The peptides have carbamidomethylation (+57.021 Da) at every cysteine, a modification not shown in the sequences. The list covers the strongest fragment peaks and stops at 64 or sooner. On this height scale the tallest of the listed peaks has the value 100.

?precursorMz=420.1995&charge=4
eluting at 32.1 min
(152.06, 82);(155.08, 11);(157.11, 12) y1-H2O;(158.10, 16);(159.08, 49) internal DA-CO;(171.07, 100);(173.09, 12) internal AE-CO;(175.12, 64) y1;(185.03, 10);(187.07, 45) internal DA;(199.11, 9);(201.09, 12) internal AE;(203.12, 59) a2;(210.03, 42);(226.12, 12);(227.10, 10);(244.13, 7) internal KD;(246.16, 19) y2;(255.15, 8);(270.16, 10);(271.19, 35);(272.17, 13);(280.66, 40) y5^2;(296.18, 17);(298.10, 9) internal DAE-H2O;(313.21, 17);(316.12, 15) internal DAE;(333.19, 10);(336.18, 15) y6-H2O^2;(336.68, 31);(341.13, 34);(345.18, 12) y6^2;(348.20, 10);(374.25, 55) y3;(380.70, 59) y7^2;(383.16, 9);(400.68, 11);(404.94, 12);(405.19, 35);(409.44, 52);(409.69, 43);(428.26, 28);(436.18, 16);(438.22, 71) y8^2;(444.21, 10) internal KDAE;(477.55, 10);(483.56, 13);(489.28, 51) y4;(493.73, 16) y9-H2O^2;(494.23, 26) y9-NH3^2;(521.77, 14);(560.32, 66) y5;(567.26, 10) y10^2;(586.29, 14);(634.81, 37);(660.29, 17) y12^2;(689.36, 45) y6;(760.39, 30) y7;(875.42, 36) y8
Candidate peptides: {"MVKDAEEN[Deamidated]AEADKAR": "very strong"}
Calculated monoisotopic mass: 1676.7676 Da; Error: +0.8 ppm; Explained intensity: 53%; Backbone bonds with an ion: 10 of 14; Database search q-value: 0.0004; Source protein: Chaperone protein DnaK (dnaK, Q5LWJ6); Organism: Ruegeria pomeroyi; Precursor neutral mass: 1676.769 Da; Residues whose order the peaks leave open: M1-K3, D4-A5

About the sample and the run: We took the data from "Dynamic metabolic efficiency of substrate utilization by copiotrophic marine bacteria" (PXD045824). Organisms in this study: Alteromonas macleodii and Ruegeria pomeroyi DSS-3. The sample: strain: DSS-3; material: cells; medium: glucose + acetate. Enzymatic digestion was performed using trypsin. The measurements were made on Orbitrap Fusion.